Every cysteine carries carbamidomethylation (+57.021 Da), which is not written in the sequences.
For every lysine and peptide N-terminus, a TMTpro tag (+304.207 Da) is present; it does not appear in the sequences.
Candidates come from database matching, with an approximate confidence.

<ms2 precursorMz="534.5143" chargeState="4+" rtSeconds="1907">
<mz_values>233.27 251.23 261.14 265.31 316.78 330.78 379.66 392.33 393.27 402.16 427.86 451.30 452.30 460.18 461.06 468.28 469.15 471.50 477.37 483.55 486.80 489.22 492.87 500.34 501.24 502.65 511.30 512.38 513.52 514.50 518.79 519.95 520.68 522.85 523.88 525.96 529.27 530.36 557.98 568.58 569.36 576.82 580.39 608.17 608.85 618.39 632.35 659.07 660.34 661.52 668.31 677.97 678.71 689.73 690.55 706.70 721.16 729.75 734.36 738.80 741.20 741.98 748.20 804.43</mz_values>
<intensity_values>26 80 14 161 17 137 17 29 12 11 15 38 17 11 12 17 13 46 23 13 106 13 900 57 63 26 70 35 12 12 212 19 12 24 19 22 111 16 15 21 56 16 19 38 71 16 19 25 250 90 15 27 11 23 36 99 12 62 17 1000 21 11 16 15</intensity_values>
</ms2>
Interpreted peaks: b2(2+) (265.31) | b3(2+) (330.78) | b1 (392.33) | y12-H2O(3+) (486.80) | y12(3+) (492.87) | y8(2+) (500.34) | a2 (501.24) | b2 (529.27) | b2+i (530.36) | b3 (660.34) | b3+i (661.52) | b9(2+) (677.97) | y11(2+) (689.73) | y12(2+) (738.80)
Best match: SHMPYTDAM(ox)IHEVQR [secure, 99%]
PTMs: oxidation on M9
Chemical formula: C85[13C]7H144N24[15N]2O28S2
Intensity explained: 67%
Bonds covered: 6 of 14
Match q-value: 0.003
Residues the ladder does not order: Y5-D7, A8-M9, I10-R15

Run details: Organism(s): Mus musculus. Sample conditions: material: liver; mixed channels: liver from 8 mouse strains (129S1/SvImJ, A/J, C57BL/6J, CAST/EiJ, NOD/ShiLtJ, NZO/HlLtJ, PWK/PhJ, WSB/EiJ). The digest was prepared with trypsin. Data were collected with CID fragmentation on Orbitrap Eclipse. Fragment masses are of low resolution, good to about 0.5 m/z.